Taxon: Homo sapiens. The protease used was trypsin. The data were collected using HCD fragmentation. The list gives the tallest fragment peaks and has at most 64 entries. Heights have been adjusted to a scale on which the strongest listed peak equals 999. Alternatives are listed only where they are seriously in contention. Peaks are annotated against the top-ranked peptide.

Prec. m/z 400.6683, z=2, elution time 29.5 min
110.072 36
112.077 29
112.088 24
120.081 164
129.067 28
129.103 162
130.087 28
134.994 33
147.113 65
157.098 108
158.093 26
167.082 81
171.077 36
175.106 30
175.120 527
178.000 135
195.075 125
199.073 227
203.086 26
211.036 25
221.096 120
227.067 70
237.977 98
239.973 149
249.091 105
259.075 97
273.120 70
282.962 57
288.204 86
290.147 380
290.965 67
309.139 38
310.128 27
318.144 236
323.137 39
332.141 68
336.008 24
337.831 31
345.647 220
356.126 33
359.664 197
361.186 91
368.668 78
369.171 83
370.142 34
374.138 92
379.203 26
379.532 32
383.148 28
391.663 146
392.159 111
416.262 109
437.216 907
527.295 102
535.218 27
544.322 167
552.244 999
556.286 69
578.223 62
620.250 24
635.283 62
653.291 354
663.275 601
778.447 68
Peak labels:
175.120 → y1 +R
290.147 → y2 +D
437.216 → y3 +F
552.244 → y4 +D
653.291 → y5 +T
249.091 → b2 +M[Oxidation]T
158.093 → y1-NH3
273.120 → y2-NH3
535.218 → y4-NH3
635.283 → y5-H2O
318.144 → y5-H2O^2
221.096 → a2
368.668 → parent-CH4SO^2
391.663 → parent-H2O^2
392.159 → parent-NH3^2
112.088 → imm. R-NH3
120.081 → imm. F
Possible sequences: {"M[Oxidation]TDFDR": "very strong"}
PTMs: oxidation on M1
Chemical formula: C32H49N9O13S
Theoretical neutral mass: 799.3171 Da
Matched intensity: 52%
Bonds covered: 5 of 5
Protein: Large ribosomal subunit protein eL14 (RPL14, P50914)
Residues: 104-109
Taxon: Homo sapiens
Observed mass: 799.322 Da
Order not fixed by the main ion series: none